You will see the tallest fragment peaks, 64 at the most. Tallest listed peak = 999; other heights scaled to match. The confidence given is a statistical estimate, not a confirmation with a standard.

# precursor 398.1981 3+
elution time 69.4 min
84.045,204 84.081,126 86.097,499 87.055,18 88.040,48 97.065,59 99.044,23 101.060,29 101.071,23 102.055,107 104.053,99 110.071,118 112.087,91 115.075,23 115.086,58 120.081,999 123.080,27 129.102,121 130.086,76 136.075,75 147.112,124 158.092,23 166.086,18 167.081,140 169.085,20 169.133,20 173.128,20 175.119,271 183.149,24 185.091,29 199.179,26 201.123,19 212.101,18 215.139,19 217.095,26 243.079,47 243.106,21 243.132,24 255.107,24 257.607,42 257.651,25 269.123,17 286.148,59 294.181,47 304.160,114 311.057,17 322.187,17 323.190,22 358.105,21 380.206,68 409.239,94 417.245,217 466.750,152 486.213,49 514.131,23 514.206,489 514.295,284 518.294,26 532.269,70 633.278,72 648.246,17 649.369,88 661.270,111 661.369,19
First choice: EMDRFPLER
P(correct): 0.99
Modifications: none; Theoretical neutral mass: 1191.5706 Da; Explained intensity: 70%; Protein match: [F-actin]-monooxygenase MICAL2 (Mical2, Q8BML1); Species: Mus musculus; Stretches of unproven order: none
Fragment ions:
120.08  immonium F
86.10  immonium L/I
514.21  b4-H2O
514.30  y4
175.12  y1
417.25  y3
84.05  immonium E-H2O
466.75  y7^2
304.16  y2
661.27  b5-H2O
102.06  a1
104.05  immonium M
409.24  y6^2
112.09  immonium R-NH3
532.27  y8^2
286.15  y2-H2O
88.04  immonium D
243.08  b2-H2O
257.61  b4-H2O^2
257.65  y4^2
243.13  internal LE
158.09  y1-NH3
358.11  b3-H2O
215.14  internal LE-CO
661.37  y5

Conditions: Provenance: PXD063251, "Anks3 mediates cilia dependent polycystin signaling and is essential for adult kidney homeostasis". Sampled organism(s): Mus musculus. Sample details: strain: Pkd1 flox/flox; Pax8rtTA; TetOCre; material: primary kidney cell culture; extract: anti-Anks3 immunoprecipitate, 75 kDa gel band. Cleavage enzyme: trypsin. Which instrument? Q Exactive Plus.